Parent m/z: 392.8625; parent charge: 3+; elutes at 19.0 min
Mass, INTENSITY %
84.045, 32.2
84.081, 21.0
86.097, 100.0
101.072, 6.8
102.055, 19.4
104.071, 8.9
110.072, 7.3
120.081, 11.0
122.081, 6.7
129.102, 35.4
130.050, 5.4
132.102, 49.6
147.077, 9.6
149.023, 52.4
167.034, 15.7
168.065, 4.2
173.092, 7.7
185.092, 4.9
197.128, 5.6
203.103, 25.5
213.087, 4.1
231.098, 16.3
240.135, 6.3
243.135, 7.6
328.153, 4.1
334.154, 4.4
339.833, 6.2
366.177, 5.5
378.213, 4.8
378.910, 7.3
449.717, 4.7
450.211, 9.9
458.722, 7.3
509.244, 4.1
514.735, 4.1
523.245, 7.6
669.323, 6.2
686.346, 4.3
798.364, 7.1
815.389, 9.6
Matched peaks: y1 +L (132.102), b2 +TE (231.098), b8^2 (458.722), b9^2 +E (523.245), y2-H2O (243.135), b2-H2O (213.087), b8-H2O^2 (449.717), b8-NH3^2 (450.211), b9-NH3^2 (514.735), a2 (203.103), imm(E-H2O) (84.045), imm(K-NH3) (84.081), imm(L/I) (86.097), imm(Q) (101.072), imm(E) (102.055)
Suggested sequence: TEKEGKDQEL
Confidence: strong, 90%
Mods: none | Elemental formula: C48H81N13O21 | Theoretical neutral mass: 1175.5670 Da | Error: -1.1 ppm | Explained intensity: 56% | Backbone bonds with an ion: 3 of 9 | Organism: Homo sapiens | Order taken from the database: T1-E2, K3-Q8

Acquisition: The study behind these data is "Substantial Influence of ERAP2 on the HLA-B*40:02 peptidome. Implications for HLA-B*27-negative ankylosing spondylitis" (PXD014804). Sample species: Homo sapiens. Sample details: strain: HMy2.C1R transfected with HLA-B*40:02; material: B lymphoblastoid cells; extract: HLA class I-bound peptides (W6/32 immunoaffinity, acid elution). Digestion enzyme: none used. MS/MS on Q Exactive, fragmentation by HCD.